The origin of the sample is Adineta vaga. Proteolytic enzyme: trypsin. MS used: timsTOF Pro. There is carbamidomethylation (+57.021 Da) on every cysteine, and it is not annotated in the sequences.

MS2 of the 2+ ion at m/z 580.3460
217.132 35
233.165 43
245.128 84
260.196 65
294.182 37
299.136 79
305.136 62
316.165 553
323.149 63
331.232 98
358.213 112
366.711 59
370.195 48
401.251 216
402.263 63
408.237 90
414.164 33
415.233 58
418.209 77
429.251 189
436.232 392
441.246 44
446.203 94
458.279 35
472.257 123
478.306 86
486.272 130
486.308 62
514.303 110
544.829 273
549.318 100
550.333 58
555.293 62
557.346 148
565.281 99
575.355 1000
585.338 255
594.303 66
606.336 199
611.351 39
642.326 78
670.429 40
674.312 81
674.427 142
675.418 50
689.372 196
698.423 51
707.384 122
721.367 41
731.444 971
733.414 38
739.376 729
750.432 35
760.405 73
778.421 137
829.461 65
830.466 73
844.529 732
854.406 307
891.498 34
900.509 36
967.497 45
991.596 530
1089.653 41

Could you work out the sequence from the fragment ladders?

Precursor m/z 580.3460 at 2+ works out to 1158.677 Da neutral mass.

y ladder as read from the C-terminus, with water plus a proton (19.018) as the base:
y2 260.196: +241.178 = a gap, perhaps K + L/I
y3 331.232: +71.036 = A
y4 478.306: +147.074 = F
y5 575.355: +97.049 = P
y6 674.427: +99.072 = V
y7 731.444: +57.017 = G
y8 844.529: +113.085 = L/I
y9 991.596: +147.067 = F
How far from the last y ion to MH+? 168.09 = a gap, perhaps A + P

With a proton (1.007) as the starting point, the b ladder from the N-terminus reads:
b(n) 316.165: +315.158 = a stretch that the mass alone does not identify
b(n) 429.251: +113.086 = L/I
b(n) 486.272: +57.021 = G
b(n) 585.338: +99.066 = V
b(n) 829.461: +244.123 = a gap, perhaps F + P, or L/I + M
Subtract the last b ion from the whole peptide (MH+, less water): 312.21 = maybe R + R

These steps get as far as <gap 168.09>FLGVPFA<gap 241.178>, leaving the gaps open. Mass does not tell L from I, so L stands for either.

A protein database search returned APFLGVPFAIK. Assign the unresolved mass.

168.09: AP, 168.090 by calculation
241.178: IK, 241.179 by calculation
Whole peptide: calculated 1158.680 Da, measured 1158.677.

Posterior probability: 99%
Peaks accounted for:
217.132 int. PF-CO
245.128 int. PF
260.196 y2
316.165 b3
331.232 y3
358.213 int. PFL
401.251 a4
415.233 int. PFLG
429.251 b4
458.279 a5
478.306 y4
486.272 b5
514.303 int. PFLGV
544.829 y10^2
557.346 a6
575.355 y5
585.338 b6
611.351 int. PFLGVP
674.427 y6
731.444 y7
829.461 b8
844.529 y8
991.596 y9